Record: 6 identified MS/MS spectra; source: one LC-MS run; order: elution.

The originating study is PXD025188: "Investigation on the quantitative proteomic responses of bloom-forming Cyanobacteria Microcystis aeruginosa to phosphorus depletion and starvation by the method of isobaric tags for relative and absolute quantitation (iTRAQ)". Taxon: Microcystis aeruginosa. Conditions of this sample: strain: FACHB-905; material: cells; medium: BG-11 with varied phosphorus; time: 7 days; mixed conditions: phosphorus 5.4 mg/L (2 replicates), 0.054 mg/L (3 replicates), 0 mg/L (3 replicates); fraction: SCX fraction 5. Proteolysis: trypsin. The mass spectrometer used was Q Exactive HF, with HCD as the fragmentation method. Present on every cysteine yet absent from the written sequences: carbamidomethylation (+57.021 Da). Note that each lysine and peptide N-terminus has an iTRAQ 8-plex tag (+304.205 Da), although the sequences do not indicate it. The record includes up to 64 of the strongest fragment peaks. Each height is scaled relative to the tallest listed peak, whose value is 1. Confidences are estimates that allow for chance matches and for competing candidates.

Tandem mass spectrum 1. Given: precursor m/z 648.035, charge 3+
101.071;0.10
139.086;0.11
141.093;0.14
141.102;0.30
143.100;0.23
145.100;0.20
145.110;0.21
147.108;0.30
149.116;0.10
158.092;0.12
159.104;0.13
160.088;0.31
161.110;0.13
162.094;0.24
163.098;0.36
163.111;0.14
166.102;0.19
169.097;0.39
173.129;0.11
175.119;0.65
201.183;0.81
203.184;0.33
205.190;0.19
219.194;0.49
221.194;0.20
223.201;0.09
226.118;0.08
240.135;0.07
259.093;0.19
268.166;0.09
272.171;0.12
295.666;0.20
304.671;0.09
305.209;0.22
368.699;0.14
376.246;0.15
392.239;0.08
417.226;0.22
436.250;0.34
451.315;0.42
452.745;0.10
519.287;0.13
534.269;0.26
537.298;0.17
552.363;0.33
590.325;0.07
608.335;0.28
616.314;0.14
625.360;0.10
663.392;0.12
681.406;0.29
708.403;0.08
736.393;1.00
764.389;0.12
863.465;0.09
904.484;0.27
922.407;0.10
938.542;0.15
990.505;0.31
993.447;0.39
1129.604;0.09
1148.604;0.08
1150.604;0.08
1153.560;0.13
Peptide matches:
1) MTAQPAVGSIETK as its M+1 isotope (confident)
Monoisotopic mass: 1940.0862 Da
Source protein: Carboxysome shell protein CcmK (ccmK3, B0JGU5)
Protein positions: 1-13
Organism: Microcystis aeruginosa
Precursor neutral mass: 1941.083 Da (M+1 peak)
Matched peaks: {"y(1)+": 451.315, "y(2)+": 552.363, "y(3)+": 681.406, "y(6)+": 938.542, "b(1)+": 436.250, "b(2)+": 537.298, "b(3)+": 608.335, "b(4)+": 736.393, "b(6)+": 904.484, "y(3)-H2O+": 663.392, "b(2)-H2O+": 519.287, "b(3)-H2O+": 590.325, "a(4)+": 708.403, "int. PAV": 268.166, "imm Q": 101.071, "tag ion": 305.209}

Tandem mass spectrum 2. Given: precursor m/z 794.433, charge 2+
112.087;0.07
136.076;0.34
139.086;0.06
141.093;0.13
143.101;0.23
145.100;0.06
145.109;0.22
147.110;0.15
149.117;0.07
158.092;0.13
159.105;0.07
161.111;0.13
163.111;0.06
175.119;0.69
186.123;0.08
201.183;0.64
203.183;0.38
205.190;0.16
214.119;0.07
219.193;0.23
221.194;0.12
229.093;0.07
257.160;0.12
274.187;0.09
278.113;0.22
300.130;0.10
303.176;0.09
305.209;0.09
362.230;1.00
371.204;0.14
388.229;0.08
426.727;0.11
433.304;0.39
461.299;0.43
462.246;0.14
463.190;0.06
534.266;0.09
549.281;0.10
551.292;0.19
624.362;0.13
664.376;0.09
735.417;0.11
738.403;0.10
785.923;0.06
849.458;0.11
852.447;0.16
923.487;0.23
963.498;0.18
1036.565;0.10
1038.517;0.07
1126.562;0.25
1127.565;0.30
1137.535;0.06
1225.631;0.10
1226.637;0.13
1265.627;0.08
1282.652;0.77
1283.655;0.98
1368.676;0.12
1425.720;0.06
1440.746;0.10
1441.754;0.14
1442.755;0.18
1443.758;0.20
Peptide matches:
1) GVYNNAIYNVR as its M+1 isotope (confident)
Monoisotopic mass: 1585.8519 Da
Source protein: Uncharacterized protein (MAE_03100, B0JMW8)
Protein positions: 56-66
Organism: Microcystis aeruginosa
Precursor neutral mass: 1586.851 Da (M+1 peak)
Matched peaks: {"y(1)+": 175.119, "y(2)+": 274.187, "y(3)+": 388.229, "y(4)+": 551.292, "y(5)+": 664.376, "y(6)+": 735.417, "y(7)+": 849.458, "y(8)+": 963.498, "y(9)+": 1126.562, "y(10)+": 1225.631, "b(1)+": 362.230, "b(2)+": 461.299, "b(3)+": 624.362, "b(4)+": 738.403, "b(5)+": 852.447, "b(6)+": 923.487, "b(7)+": 1036.565, "y(1)-NH3+": 158.092, "y(2)-NH3+": 257.160, "y(3)-NH3+": 371.204, "y(4)-NH3+": 534.266, "a(2)+": 433.304, "int. NV-CO": 186.123, "int. NV": 214.119, "int. NN": 229.093, "int. YN": 278.113, "int. NNA": 300.130, "int. YNNA": 463.190, "imm R-NH3": 112.087, "imm Y": 136.076, "tag ion": 305.209, "y(9)+ M+1": 1127.565, "y(10)+ M+1": 1226.637}

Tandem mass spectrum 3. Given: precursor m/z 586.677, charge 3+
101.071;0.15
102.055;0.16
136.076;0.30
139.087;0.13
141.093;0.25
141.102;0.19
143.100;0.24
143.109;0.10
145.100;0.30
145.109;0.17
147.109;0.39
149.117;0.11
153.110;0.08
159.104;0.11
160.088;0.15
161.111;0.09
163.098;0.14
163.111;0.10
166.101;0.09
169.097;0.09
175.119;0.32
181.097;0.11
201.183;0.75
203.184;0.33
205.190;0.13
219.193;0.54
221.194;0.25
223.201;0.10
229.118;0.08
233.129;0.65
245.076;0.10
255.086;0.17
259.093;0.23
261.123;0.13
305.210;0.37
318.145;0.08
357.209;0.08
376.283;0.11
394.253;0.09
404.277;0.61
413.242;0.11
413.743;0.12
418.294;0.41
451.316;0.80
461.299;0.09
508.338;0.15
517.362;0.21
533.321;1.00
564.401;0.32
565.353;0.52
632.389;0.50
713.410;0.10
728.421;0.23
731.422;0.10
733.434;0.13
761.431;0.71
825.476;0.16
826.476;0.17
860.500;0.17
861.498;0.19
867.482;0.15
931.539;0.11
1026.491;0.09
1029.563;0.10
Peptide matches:
1) VLDEVAPYGGK as its M+2 isotope (confident)
Monoisotopic mass: 1755.0028 Da
Source protein: Membrane protein of uknown function UCP014873 (MAE_59180, B0JJ32)
Protein positions: 130-140
Organism: Microcystis aeruginosa
Precursor neutral mass: 1757.009 Da (M+2 peak)
Matched peaks: {"y(1)+": 451.316, "y(2)+": 508.338, "y(3)+": 565.353, "y(4)+": 728.421, "y(5)+": 825.476, "y(5)++": 413.242, "b(1)+": 404.277, "b(2)+": 517.362, "b(3)+": 632.389, "b(4)+": 761.431, "b(5)+": 860.500, "b(6)+": 931.539, "a(1)+": 376.283, "a(4)+": 733.434, "int. PYG": 318.145, "imm E": 102.055, "imm Y": 136.076, "tag ion": 305.210, "y(5)++ M+1": 413.743, "y(5)+ M+1": 826.476, "b(5)+ M+1": 861.498}

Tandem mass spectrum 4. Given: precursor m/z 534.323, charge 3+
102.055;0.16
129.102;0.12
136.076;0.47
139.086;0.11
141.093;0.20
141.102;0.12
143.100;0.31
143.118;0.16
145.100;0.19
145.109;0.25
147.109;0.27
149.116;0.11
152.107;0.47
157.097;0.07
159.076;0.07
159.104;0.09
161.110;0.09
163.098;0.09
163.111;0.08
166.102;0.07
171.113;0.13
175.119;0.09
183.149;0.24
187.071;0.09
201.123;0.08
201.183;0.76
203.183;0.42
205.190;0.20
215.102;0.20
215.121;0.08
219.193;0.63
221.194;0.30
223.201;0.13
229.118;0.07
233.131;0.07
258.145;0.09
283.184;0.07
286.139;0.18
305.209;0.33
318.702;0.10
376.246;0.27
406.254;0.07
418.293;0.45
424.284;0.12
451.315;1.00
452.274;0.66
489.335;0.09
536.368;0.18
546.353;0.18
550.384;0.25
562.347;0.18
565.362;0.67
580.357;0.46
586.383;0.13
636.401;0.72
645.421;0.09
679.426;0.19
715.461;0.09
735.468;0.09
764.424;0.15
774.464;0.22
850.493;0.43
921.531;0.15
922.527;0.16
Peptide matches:
1) FLAVDAVEK as its M+1 isotope (confident)
Monoisotopic mass: 1598.9493 Da
Source protein: Transketolase (MAE_14970, B0JUD1)
Protein positions: 18-26
Organism: Microcystis aeruginosa
Precursor neutral mass: 1599.947 Da (M+1 peak)
Matched peaks: {"y(1)+": 451.315, "y(2)+": 580.357, "y(3)+": 679.426, "b(1)+": 452.274, "b(2)+": 565.362, "b(3)+": 636.401, "b(4)+": 735.468, "b(5)+": 850.493, "b(6)+": 921.531, "y(2)-H2O+": 562.347, "a(1)+": 424.284, "int. AVD": 286.139, "imm E": 102.055, "tag ion": 305.209, "b(6)+ M+1": 922.527}

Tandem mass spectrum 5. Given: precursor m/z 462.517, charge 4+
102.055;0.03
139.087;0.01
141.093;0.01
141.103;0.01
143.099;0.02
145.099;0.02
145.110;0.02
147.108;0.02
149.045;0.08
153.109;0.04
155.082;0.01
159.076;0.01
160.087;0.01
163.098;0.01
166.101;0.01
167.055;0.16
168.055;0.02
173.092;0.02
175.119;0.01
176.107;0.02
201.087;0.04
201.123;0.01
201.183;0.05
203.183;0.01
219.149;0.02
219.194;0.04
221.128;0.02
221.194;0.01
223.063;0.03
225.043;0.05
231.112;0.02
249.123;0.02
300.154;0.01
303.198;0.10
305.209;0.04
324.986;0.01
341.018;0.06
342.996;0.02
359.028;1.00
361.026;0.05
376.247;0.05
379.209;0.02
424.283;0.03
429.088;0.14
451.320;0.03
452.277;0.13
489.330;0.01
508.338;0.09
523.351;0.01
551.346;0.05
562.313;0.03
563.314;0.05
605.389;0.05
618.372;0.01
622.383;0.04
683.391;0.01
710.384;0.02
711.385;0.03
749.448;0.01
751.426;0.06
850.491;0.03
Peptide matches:
1) FVAEVFTGSPGK (confident)
Monoisotopic mass: 1846.0450 Da
Source protein: ATP synthase subunit beta (atpD, B0JFM7)
Protein positions: 425-436
Organism: Microcystis aeruginosa
Precursor neutral mass: 1846.039 Da
Matched peaks: {"y(1)+": 451.320, "y(2)+": 508.338, "y(3)+": 605.389, "y(3)++": 303.198, "y(5)+": 749.448, "b(1)+": 452.277, "b(2)+": 551.346, "b(3)+": 622.383, "b(4)+": 751.426, "b(5)+": 850.491, "a(1)+": 424.283, "a(2)+": 523.351, "int. VAE": 300.154, "imm E": 102.055, "tag ion": 305.209}

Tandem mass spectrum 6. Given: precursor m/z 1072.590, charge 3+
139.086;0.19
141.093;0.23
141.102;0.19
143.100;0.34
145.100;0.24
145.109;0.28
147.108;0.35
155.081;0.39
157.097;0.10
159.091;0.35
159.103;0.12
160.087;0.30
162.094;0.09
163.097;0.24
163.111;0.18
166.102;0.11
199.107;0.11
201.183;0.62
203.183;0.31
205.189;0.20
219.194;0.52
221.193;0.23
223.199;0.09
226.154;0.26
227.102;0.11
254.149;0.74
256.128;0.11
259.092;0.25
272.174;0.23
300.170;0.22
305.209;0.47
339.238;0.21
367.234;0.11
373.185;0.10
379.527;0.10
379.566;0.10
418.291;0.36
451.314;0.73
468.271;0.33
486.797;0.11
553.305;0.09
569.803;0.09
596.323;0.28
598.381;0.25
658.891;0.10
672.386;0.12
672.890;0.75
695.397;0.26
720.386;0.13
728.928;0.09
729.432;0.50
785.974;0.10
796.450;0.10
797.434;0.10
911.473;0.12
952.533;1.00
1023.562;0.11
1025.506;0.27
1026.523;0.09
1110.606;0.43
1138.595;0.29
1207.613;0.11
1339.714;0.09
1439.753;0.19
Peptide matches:
1) YQVTDNISITPGVIWISAPEQFK as its M+1 isotope (confident)
Monoisotopic mass: 3213.7535 Da
Source protein: Porin type major outer membrane protein (MAE_06090, B0JPC0)
Protein positions: 578-600
Organism: Microcystis aeruginosa
Precursor neutral mass: 3214.748 Da (M+1 peak)
Matched peaks: {"y(1)+": 451.314, "y(2)+": 598.381, "y(5)+": 952.533, "y(6)+": 1023.562, "y(7)+": 1110.606, "b(1)+": 468.271, "b(2)+": 596.323, "b(3)+": 695.397, "b(4)+": 796.450, "b(5)+": 911.473, "b(6)+": 1025.506, "b(7)+": 1138.595, "b(10)+": 1439.753, "b(8)-H2O+": 1207.613, "int. PGV": 254.149, "int. TPG": 256.128, "int. PGVI": 367.234, "int. PGVIW": 553.305, "imm W": 159.091, "tag ion": 305.209}